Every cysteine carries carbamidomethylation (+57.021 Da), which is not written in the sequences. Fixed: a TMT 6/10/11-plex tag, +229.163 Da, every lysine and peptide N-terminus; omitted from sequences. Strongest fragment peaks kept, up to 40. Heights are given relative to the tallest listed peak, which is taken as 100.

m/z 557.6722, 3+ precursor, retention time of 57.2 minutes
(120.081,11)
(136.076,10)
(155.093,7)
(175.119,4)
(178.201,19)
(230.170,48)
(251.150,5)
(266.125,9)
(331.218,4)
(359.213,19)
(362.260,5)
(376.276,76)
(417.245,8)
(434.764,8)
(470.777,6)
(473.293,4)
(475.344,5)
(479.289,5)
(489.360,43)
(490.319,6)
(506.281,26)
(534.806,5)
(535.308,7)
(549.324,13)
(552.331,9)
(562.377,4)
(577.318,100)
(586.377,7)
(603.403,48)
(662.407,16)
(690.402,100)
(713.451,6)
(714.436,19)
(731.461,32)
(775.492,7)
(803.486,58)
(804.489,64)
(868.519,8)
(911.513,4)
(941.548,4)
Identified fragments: y1 +K (376.28) | y2 +L (489.36) | y3 +N (603.40) | y4 +Q (731.46) | y5 +H (868.52) | y5(2+) (434.76) | b1 +E (359.21) | b2 +F (506.28) | b3 +A (577.32) | b4 +I (690.40) | b5 +L (803.49) | b6(2+) +H (470.78) | b7(2+) +Q (534.81) | y3-17 (586.38) | y4-18 (713.45) | y4-17 (714.44) | a1 (331.22) | a3 (549.32) | a4 (662.41) | a5 (775.49) | int(LH) (251.15) | int(HQ) (266.13) | imm F (120.08) | whole tag (230.17) | b7(2+) M+1 (535.31)
Peptide call: EFAILHQNLK (0.99)
Modified residues: only the fixed ones | Formula: C72[13C]8H129N17[15N]2O19 | Monoisotopic mass: 1669.9921 Da | Matched intensity: 81% | From protein: Sorting nexin-27 (Snx27, Q3UHD6) | Residues: 197-206 | Protein's organism: Mus musculus | Observed mass: 1669.995 Da | Order not shown by the fragments: none

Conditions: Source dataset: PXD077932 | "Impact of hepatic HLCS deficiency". The sample was prepared from Mus musculus. Sample conditions: run type: fraction series; material: liver; genotype: Hlcs floxed; time: 24 h fasted; tmt mix: eGFP-injected control and iCre-injected Hlcs liver knockout; fraction: 10. The digest was prepared with trypsin. Instrument = Orbitrap Fusion Lumos; fragmentation = HCD.